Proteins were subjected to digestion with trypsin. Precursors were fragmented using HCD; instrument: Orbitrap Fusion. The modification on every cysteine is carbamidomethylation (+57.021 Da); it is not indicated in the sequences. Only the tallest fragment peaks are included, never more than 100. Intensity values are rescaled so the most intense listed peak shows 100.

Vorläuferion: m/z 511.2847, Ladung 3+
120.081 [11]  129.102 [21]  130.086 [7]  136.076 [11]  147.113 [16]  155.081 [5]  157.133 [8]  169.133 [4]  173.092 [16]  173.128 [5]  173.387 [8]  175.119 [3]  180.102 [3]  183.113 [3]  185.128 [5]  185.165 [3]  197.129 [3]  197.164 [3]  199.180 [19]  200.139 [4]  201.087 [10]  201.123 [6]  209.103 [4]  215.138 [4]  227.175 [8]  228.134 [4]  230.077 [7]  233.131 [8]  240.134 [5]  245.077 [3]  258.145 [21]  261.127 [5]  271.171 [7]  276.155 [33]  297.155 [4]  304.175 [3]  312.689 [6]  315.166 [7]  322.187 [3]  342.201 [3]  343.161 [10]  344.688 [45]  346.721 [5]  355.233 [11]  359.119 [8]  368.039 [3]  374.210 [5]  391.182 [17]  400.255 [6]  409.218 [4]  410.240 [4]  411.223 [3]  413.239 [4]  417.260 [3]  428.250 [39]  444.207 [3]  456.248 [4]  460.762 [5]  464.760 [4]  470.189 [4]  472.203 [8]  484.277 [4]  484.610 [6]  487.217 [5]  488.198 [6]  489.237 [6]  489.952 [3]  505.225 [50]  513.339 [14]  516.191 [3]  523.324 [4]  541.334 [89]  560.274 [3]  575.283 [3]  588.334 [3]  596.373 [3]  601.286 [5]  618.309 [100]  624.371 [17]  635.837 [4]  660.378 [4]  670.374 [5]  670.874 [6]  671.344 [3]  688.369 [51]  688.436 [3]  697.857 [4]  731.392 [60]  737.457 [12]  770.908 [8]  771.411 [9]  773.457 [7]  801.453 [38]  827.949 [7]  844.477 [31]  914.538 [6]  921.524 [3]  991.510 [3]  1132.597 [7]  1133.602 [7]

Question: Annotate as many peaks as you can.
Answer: y1-H2O (129.102), y1-NH3 (130.086), y1 (147.113), b2-NH3 (183.113), internal II-CO (199.180), b2 (200.139), internal II (227.175), internal IN (228.134), internal ND (230.077), internal IM(+15.99)-CO (233.131), internal DE (245.077), y2-H2O (258.145), internal IM(+15.99) (261.127), b5++ (271.171), y2 (276.155), b3-H2O (297.155), b3 (315.166), internal DII (342.201), internal IND (343.161), b6++ (344.688), internal NDE (359.119), internal IIM(+15.99) (374.210), y3 (391.182), a4 (400.255), b4-H2O (410.240), b4-NH3 (411.223), internal ADII (413.239), b4 (428.250), internal LIND (456.248), internal INDE (472.203), y4-H2O (487.217), y4-NH3 (488.198), internal DIIM(+15.99) (489.237), precursor-CH4SO+++ (489.952), y4 (505.225), a5 (513.339), b5-H2O (523.324), b5 (541.334), y5-NH3 (601.286), y5 (618.309), b6-CH4SO (624.371), a6 (660.378), b6-NH3 (671.344), b6 (688.369), y6 (731.392), b7-CH4SO (737.457), a7 (773.457), b7 (801.453), y7 (844.477), b8 (914.538), y8 (991.510)

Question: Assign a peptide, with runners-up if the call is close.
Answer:
* KADIIM(+15.99)ILINDEK 0.99

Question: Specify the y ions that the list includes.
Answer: y1, y2, y3, y4, y5, y6, y7 and y8.

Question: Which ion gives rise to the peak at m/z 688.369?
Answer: What appears at m/z 688.369 is b6, namely the first 6 residues (KADIIM), charge 1+.

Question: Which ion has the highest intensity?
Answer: That's y5 at m/z 618.309, in other words the last 5 residues (INDEK), charge 1+.

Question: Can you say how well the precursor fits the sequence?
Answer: The computed m/z is 511.2849; the error is therefore -0.3 ppm.